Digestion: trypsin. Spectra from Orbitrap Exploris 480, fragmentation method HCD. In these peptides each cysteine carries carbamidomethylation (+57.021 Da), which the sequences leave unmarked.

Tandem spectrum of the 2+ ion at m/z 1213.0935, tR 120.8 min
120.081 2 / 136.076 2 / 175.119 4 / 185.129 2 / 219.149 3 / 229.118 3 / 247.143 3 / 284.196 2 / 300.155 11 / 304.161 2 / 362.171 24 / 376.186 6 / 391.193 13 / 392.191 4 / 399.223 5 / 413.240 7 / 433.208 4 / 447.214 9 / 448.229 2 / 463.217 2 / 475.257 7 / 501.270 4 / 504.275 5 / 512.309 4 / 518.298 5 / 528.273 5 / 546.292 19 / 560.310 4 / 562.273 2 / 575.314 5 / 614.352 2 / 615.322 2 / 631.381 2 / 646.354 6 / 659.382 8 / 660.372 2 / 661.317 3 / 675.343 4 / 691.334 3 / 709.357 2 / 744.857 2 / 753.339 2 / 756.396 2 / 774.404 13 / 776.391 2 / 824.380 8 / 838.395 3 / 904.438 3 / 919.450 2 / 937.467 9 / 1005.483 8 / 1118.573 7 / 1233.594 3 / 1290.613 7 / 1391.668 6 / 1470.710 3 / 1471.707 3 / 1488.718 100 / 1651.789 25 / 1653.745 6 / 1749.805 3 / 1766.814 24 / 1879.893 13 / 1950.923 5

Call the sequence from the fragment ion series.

Precursor (2+) at m/z 1213.0935: neutral mass 2424.172 Da.

y series, C-terminal residue first, counted from water plus a proton (19.018):
y1 175.119: +156.101 = R
y2 304.161: +129.042 = E
y3 391.193: +87.032 = S
y4 504.275: +113.082 = L/I
y5 575.314: +71.039 = A
y6 646.354: +71.040 = A
y8 904.438: +258.084 = tentatively E + E
y9 1005.483: +101.045 = T
y10 1118.573: +113.090 = L/I
y11 1233.594: +115.021 = D
y12 1290.613: +57.019 = G
y13 1391.668: +101.055 = T
y14 1488.718: +97.050 = P
y15 1651.789: +163.071 = Y
y16 1766.814: +115.025 = D
y17 1879.893: +113.079 = L/I
y18 1950.923: +71.030 = A
What remains between the final y ion and the whole peptide (MH+)? 474.26 = a gap, not read here

b fragments, read from the N-terminus, starting with one proton (1.007):
b2 247.143: +246.136 = a gap consistent with F + V
b3 362.171: +115.028 = D
b4 475.257: +113.086 = L/I
b5 546.292: +71.035 = A
b6 659.382: +113.090 = L/I
b7 774.404: +115.022 = D
b8 937.467: +163.063 = Y

Combined: [246.136 Da]DLALDYPTGDLT[258.084 Da]AALSER. These steps give only the mass of each gap. Read L as L or I.

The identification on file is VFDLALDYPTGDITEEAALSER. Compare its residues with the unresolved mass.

246.136: VF, 246.137 by calculation
258.084: EE, 258.085 by calculation
Calculated mass 2424.170 Da; observed 2424.172 Da.

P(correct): 99%
Explained peaks: [(175.12, "y_1"), (304.16, "y_2"), (391.19, "y_3"), (504.28, "y_4"), (575.31, "y_5"), (646.35, "y_6"), (904.44, "y_8"), (1005.48, "y_9"), (1118.57, "y_10"), (1233.59, "y_11"), (1290.61, "y_12"), (1391.67, "y_13"), (1488.72, "y_14"), (744.86, "y_14(2+)"), (1651.79, "y_15"), (1766.81, "y_16"), (1879.89, "y_17"), (1950.92, "y_18"), (247.14, "b_2"), (362.17, "b_3"), (475.26, "b_4"), (546.29, "b_5"), (659.38, "b_6"), (774.40, "b_7"), (937.47, "b_8"), (1470.71, "y_14-H2O"), (1471.71, "y_14-NH3"), (756.40, "b_7-H2O"), (919.45, "b_8-H2O"), (219.15, "a_2"), (518.30, "a_5"), (631.38, "a_6"), (185.13, "int LA"), (229.12, "int DL"), (300.16, "int DLA"), (376.19, "int FDL"), (413.24, "int DLAL"), (463.22, "int ALDY"), (120.08, "F immonium"), (136.08, "Y immonium")]